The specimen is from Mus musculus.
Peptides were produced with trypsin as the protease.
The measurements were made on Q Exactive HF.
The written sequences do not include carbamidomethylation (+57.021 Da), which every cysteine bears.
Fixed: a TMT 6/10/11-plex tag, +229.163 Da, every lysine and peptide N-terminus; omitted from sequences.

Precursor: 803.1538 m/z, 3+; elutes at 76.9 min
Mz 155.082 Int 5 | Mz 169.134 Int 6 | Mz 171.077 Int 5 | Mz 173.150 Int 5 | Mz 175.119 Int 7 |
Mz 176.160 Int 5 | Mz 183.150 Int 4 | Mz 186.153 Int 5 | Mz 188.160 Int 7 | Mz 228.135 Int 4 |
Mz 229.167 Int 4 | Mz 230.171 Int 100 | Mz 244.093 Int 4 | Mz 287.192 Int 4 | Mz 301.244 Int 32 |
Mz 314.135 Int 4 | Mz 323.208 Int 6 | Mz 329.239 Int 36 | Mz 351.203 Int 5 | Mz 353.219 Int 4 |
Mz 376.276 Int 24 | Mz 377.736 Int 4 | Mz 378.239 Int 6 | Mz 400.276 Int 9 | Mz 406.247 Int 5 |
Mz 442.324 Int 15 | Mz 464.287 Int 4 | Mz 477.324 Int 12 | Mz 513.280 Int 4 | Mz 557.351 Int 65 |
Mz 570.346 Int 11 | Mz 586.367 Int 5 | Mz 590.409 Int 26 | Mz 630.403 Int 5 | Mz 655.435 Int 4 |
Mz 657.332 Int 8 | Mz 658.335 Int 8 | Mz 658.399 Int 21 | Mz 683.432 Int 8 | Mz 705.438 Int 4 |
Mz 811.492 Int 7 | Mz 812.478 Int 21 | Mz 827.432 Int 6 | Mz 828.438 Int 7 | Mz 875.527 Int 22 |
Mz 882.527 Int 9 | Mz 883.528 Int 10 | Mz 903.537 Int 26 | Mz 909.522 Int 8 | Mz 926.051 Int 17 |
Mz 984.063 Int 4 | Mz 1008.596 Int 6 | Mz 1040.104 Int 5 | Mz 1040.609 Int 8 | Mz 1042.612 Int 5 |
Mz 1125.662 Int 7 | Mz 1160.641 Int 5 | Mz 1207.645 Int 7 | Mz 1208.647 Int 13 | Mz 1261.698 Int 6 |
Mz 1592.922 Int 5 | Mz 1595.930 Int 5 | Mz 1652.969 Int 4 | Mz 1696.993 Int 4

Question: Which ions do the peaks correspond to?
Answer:
- 376.28: y1
- 477.32: y2
- 590.41: y3
- 705.44: y4
- 353.22: y4++
- 903.54: y6
- 875.53: y14++
- 926.05: y15++
- 1040.10: y17++
- 329.24: b1
- 442.32: b2
- 557.35: b3
- 658.40: b4
- 812.48: b6
- 909.52: b7
- 1008.60: b8
- 287.19: y3-NH3++
- 1042.61: y7-NH3
- 301.24: a1
- 630.40: a4
- 155.08: internal PG
- 228.14: internal LN
- 314.14: internal DTP
- 351.20: internal PGPV
- 464.29: internal PGPVL
- 230.17: cleaved tag
- 1040.61: y17++ iso1

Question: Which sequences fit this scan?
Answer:
1) VLDTPGPVLNLRPTDITK (0.99)

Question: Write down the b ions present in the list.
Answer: b1, b2, b3, b4, b6, b7 and b8.

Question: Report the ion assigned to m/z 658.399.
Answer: The ion b4 accounts for m/z 658.399: the first 4 residues (VLDT), charge 1+.

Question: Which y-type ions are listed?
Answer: y1, y2, y3, y4, y6, y14, y15 and y17.